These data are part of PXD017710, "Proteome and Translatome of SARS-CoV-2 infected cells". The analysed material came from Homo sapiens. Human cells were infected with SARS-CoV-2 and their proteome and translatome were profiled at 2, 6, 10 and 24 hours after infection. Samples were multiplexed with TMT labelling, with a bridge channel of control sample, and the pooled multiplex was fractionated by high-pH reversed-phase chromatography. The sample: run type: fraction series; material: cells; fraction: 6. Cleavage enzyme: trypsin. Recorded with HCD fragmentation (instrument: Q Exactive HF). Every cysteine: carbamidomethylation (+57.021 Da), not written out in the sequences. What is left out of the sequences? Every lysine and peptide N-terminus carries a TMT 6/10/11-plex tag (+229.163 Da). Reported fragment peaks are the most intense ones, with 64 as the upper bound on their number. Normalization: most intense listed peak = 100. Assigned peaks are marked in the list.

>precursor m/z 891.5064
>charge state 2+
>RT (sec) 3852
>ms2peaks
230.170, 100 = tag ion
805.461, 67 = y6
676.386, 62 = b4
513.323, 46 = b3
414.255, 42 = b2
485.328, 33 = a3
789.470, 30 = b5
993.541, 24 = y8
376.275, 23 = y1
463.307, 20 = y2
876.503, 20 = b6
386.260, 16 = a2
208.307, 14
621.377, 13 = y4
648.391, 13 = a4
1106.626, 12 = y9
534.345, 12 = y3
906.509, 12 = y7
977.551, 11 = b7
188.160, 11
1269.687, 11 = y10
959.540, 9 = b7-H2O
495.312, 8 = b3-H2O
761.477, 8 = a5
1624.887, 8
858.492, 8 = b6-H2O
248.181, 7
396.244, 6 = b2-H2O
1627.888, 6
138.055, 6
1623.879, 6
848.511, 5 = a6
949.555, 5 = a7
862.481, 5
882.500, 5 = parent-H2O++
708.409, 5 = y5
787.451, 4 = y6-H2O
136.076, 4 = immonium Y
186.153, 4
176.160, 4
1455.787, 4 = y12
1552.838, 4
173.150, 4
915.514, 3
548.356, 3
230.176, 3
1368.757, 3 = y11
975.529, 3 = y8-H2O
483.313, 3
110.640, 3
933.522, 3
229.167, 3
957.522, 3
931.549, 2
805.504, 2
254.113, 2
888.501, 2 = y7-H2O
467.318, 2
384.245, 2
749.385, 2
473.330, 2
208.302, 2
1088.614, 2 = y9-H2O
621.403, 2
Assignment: PSVYLSTPSSASK, firm
Mass error: +0.3 ppm
Intensity explained: 84%
Bonds covered: 12 of 12
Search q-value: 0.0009
Protein: CD2-associated protein (CD2AP, Q9Y5K6)
Species: Homo sapiens
Residues the ladder does not order: none